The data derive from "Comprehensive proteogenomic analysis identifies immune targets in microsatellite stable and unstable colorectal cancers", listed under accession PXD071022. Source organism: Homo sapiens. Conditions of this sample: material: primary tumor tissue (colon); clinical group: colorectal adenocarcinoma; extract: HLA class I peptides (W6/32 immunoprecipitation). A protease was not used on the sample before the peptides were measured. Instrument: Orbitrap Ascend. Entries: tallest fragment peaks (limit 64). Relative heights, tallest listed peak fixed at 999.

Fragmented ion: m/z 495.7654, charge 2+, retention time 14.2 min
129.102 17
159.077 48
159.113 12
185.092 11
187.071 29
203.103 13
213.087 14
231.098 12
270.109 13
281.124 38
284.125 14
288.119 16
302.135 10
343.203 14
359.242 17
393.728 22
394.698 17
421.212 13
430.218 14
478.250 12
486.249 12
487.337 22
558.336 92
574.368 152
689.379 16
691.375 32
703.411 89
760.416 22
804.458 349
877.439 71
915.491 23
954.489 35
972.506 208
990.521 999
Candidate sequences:
1. GETESKRAL (confidence 0.99)
Mods: none
Molecular formula: C40H71N13O16
Calculated monoisotopic mass: 989.5142 Da
Mass error: +2.1 ppm
Intensity explained: 74%
Bonds covered: 7 of 8
Protein match: Supervillin (SVIL, O95425)
Location: 948-956
Organism: Homo sapiens
Neutral mass: 989.516 Da
Residues the ladder does not order: G1-E2
Annotated peaks:
* 990.521 = precursor
* 804.458 = y7
* 574.368 = y5
* 703.411 = y6
* 159.077 = a2
* 187.071 = b2
* 915.491 = y8-H2O
* 393.728 = y7-H2O^2
* 487.337 = y4
* 359.242 = y3
* 394.698 = b7^2
* 288.119 = b3
* 430.218 = b8^2
* 343.203 = y6-H2O^2
* 270.109 = b3-H2O
* 421.212 = b8-H2O^2
Probably mixed in: ETAMPKGTR, 2+, precursor 495.76. Ions: b2 231.098, b3 302.135, y5 558.336, y6 689.379, y7 760.416